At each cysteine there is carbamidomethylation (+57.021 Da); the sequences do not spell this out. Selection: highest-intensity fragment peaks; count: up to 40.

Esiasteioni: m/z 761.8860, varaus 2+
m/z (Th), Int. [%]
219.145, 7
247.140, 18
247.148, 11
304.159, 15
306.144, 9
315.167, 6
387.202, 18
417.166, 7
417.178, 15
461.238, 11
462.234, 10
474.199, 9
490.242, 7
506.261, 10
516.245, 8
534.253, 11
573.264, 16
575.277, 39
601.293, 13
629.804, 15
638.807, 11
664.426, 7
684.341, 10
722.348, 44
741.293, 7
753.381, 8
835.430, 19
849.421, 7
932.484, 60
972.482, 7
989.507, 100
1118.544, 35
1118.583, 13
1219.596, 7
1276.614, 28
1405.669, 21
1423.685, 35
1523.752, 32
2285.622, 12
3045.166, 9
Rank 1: VFGTEGPLFNEQGK
Certainty: 99%
Mods: none; Chemical formula: C69H103N17O22; Mass error: +7.3 ppm; Cleavages seen: 10 of 13; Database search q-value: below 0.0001; Source protein: Ceramide very long chain fatty acid hydroxylase scs7 (scs7, O13846); Residues: 328-341; Order not fixed by the main ion series: E11-K14
Peak assignments:
* 247.14 = b2
* 306.14 = internal FGT
* 315.17 = y3-NH3
* 387.20 = b4-H2O
* 461.24 = y4
* 506.26 = a5
* 516.25 = b5-H2O
* 534.25 = b5
* 573.26 = b6-H2O
* 575.28 = y5
* 601.29 = y11-H2O 2+
* 629.80 = y12-H2O 2+
* 638.81 = y12 2+
* 722.35 = y6
* 835.43 = y7
* 932.48 = y8
* 972.48 = y9-NH3
* 989.51 = y9
* 1118.54 = y10
* 1219.60 = y11
* 1276.61 = y12
* 1405.67 = y13-H2O
* 1423.69 = y13

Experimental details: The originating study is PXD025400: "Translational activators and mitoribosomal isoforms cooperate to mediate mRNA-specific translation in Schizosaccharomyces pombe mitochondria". Sample: Schizosaccharomyces pombe 927. Sample conditions: material: mitochondria; extract: anti-cMyc immunoprecipitate. Protease for the digest: trypsin. The instrument used was timsTOF Pro.